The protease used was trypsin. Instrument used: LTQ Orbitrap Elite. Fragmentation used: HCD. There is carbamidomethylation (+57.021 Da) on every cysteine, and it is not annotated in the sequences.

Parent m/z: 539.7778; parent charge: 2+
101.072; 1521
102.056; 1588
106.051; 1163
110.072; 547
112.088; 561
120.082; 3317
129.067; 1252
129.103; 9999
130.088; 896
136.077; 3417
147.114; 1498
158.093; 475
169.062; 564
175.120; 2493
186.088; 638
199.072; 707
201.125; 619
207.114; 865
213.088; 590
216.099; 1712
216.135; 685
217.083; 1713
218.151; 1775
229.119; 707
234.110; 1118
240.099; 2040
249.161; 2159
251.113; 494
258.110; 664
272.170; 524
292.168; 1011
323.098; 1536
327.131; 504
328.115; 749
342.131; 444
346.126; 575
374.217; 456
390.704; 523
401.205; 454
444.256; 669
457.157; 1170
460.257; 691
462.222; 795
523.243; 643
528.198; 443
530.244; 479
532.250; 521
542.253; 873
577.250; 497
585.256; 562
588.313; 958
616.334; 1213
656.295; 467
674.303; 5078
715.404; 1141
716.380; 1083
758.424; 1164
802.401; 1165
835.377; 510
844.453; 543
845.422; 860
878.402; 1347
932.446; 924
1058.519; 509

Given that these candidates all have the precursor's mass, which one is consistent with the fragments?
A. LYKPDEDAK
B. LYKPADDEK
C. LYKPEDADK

LYKPDEDAK, labeled A. Matched b and y ions: 7 for A, 5 for B and 5 for C.

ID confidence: 99%
What each peak is: 102.056 [imm(E)], 129.103 [y1-H2O], 130.088 [y1-NH3], 136.077 [imm(Y)], 147.114 [y1], 201.125 [y2-NH3], 218.151 [y2], 249.161 [a2], 342.131 [PDE internal], 457.157 [PDED internal], 462.222 [y4], 528.198 [PDEDA internal], 577.250 [y5], 656.295 [y6-H2O], 674.303 [y6], 802.401 [y7], 932.446 [b8]